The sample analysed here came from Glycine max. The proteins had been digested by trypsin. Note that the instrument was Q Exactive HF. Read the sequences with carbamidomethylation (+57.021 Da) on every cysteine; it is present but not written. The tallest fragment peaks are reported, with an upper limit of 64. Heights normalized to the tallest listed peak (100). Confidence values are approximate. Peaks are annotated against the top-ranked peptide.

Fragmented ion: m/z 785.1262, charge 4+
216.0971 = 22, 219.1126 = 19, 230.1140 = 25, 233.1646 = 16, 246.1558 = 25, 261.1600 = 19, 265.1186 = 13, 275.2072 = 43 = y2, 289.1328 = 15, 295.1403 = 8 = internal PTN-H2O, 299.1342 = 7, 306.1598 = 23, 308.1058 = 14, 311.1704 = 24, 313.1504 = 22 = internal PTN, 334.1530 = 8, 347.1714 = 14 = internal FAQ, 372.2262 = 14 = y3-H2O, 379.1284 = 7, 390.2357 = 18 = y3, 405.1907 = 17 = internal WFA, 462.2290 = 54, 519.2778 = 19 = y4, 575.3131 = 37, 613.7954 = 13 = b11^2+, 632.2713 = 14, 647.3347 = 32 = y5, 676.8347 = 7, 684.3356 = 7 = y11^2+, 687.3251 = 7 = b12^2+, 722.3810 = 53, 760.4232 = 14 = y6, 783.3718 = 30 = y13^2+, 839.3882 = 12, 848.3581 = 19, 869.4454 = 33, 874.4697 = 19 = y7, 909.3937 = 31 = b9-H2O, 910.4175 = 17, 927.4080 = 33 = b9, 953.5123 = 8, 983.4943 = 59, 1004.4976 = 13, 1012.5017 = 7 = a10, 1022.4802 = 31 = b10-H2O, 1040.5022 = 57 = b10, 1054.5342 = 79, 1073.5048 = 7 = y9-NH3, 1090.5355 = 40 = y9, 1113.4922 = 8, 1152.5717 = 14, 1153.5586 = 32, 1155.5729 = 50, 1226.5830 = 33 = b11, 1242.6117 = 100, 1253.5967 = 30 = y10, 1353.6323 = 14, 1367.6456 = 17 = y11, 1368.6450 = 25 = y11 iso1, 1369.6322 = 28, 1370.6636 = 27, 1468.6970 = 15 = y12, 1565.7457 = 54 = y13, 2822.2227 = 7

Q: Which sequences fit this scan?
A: LGTTQSHDSIWFAQPTNYSENIQEDKK (prob. 99%)
Probable second peptide in the scan: VTQSTANFFISEAR (2+), giving 246.1558 (y2); 462.2290 (y4); 575.3131 (y5); 722.3810 (y6); 983.4943 (y8); 1054.5342 (y9); 1155.5729 (y10); 1242.6117 (y11); 1370.6636 (y12)